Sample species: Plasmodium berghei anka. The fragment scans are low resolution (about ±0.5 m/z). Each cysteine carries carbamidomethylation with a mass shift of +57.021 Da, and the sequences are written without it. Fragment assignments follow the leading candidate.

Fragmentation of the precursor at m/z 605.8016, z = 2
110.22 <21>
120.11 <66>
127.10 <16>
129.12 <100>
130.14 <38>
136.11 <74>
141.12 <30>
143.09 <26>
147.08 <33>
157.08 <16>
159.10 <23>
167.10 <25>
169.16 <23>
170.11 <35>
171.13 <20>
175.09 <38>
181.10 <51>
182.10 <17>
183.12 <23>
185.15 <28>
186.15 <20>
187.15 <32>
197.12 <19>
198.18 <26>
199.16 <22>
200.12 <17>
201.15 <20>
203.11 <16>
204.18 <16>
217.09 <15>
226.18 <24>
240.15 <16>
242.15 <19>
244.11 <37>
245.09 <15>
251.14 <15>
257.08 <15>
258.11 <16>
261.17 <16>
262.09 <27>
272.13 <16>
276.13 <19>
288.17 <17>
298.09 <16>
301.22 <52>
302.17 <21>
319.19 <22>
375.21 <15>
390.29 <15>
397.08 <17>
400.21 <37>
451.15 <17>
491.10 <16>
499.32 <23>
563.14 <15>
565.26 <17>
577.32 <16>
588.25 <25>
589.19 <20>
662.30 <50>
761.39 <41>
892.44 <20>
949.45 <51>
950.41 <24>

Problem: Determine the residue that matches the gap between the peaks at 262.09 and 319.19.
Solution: A gap of 57.10 fits glycine (G), residue mass 57.02.

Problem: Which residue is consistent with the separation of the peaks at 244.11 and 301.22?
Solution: With a residue mass of 57.02, glycine (G) matches the gap of 57.11.

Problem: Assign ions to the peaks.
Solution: y1 +K 147.08, y2 +P 244.11, y3 +G 301.22, y4 +V 400.21, y5 +V 499.32, y6 +Y 662.30, y7 +V 761.39, y8 +M 892.44, y9 +G 949.45, b2 +NM(+15.99) 262.09, b3 +G 319.19, y1-H2O 129.12, y2-H2O 226.18, imm Y 136.11

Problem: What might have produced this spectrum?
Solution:
1) NM(+15.99)GMVYVVGPK - 0.99

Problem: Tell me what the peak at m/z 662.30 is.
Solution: m/z: 662.30 | Ion: y6 | Description: the last 6 residues (YVVGPK), charge 1+

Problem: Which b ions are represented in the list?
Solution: b2 and b3.